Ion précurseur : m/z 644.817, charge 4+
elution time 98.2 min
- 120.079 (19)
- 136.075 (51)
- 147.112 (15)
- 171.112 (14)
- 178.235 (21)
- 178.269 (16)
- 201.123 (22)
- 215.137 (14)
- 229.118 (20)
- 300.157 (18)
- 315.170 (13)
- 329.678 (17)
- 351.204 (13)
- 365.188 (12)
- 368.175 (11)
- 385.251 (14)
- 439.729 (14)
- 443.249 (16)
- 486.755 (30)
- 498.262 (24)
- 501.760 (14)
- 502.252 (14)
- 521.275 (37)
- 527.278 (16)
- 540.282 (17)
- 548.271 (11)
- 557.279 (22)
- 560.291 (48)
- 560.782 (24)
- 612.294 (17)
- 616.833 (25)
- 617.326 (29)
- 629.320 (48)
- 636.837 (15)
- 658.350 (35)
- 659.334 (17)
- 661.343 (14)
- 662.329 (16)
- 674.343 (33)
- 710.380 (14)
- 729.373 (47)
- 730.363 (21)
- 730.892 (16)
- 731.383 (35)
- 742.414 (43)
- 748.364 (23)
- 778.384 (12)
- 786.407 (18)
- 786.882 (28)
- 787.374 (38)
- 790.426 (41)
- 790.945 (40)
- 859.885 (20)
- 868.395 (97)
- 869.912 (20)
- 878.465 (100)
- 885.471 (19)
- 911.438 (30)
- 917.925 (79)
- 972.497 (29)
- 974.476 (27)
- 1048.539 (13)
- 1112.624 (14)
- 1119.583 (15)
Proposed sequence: DKLNSAIVYDRDFQYSYFGFK - 0.99
Modified residues: none | Cleavages seen: 11 of 20 | Residues whose order the peaks leave open: D1-K2, L3-A6, Y9-D10, R11-Q14, G19-F20
Ion assignments:
- 120.079 (19) "F immonium"
- 136.075 (51) "Y immonium"
- 147.112 (15) "y1"
- 171.112 (14) "?"
- 178.235 (21) "?"
- 178.269 (16) "?"
- 201.123 (22) "?"
- 215.137 (14) "?"
- 229.118 (20) "?"
- 300.157 (18) "?"
- 315.170 (13) "b6 2+"
- 329.678 (17) "?"
- 351.204 (13) "y3"
- 365.188 (12) "?"
- 368.175 (11) "?"
- 385.251 (14) "?"
- 439.729 (14) "?"
- 443.249 (16) "?"
- 486.755 (30) "?"
- 498.262 (24) "y4"
- 501.760 (14) "?"
- 502.252 (14) "?"
- 521.275 (37) "?"
- 527.278 (16) "?"
- 540.282 (17) "b5-H2O"
- 548.271 (11) "?"
- 557.279 (22) "?"
- 560.291 (48) "b10 2+"
- 560.782 (24) "?"
- 612.294 (17) "y14 3+"
- 616.833 (25) "?"
- 617.326 (29) "?"
- 629.320 (48) "b6"
- 636.837 (15) "?"
- 658.350 (35) "?"
- 659.334 (17) "?"
- 661.343 (14) "y5"
- 662.329 (16) "?"
- 674.343 (33) "?"
- 710.380 (14) "?"
- 729.373 (47) "?"
- 730.363 (21) "y6-H2O"
- 730.892 (16) "?"
- 731.383 (35) "?"
- 742.414 (43) "b7"
- 748.364 (23) "y6"
- 778.384 (12) "y19 3+"
- 786.407 (18) "?"
- 786.882 (28) "?"
- 787.374 (38) "?"
- 790.426 (41) "?"
- 790.945 (40) "?"
- 859.885 (20) "y13-NH3 2+"
- 868.395 (97) "y13 2+"
- 869.912 (20) "?"
- 878.465 (100) "?"
- 885.471 (19) "?"
- 911.438 (30) "y7"
- 917.925 (79) "y14 2+"
- 972.497 (29) "?"
- 974.476 (27) "y15 2+"
- 1048.539 (13) "?"
- 1112.624 (14) "?"
- 1119.583 (15) "b10"

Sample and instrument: Sample details: organism: Saccharomyces cerevisiae. Enzyme: trypsin. Fragmented using HCD.